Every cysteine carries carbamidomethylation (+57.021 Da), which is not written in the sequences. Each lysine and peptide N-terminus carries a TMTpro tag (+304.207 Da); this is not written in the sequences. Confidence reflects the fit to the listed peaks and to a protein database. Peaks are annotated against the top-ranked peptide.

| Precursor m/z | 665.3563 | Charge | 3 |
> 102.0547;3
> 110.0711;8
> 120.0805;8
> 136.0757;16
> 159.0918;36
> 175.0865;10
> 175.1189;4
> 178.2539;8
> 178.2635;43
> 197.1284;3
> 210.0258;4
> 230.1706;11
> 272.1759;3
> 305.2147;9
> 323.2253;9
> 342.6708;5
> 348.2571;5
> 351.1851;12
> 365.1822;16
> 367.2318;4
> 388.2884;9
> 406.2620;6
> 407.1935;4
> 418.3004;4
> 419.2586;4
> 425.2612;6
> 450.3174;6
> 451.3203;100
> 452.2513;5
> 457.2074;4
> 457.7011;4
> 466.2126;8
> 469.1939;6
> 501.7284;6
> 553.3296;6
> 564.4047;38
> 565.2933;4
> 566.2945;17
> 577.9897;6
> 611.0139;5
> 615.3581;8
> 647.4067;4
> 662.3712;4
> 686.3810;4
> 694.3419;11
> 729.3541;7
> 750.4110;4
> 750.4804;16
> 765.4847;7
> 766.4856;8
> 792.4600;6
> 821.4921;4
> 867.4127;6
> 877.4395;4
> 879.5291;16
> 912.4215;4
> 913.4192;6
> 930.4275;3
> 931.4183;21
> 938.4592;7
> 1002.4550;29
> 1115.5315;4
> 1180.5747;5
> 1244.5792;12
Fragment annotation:
ion	m/z
y1	451.3203
y2	564.4047
y3	750.4804
y4	879.5291
b1	452.2513
b2	566.2945
b3	729.3541
b5	931.4183
b6	1002.4550
b7	1115.5315
b8	1244.5792
y3-NH3 2+	367.2318
b5-CH4SO	867.4127
b6-CH4SO	938.4592
b8-CH4SO	1180.5747
E immonium	102.0547
Y immonium	136.0757
W immonium	159.0918
cleaved tag	305.2147
Proposed peptides:
#1 M(+15.99)NYSDAIEWLK	99%
Formula: C78[13C]14H142N16[15N]4O26S | Intensity explained: 53% | Bond coverage: 9 of 10 | Protein's organism: Mus musculus | Measured neutral mass: 1993.047 Da | Stretches of unproven order: S4-D5

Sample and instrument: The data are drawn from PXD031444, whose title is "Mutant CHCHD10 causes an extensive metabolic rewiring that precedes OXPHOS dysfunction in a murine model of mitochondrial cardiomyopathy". Species: Mus musculus. Proteins were cut into peptides with trypsin. Acquisition details: instrument Orbitrap Fusion Lumos, fragmentation HCD.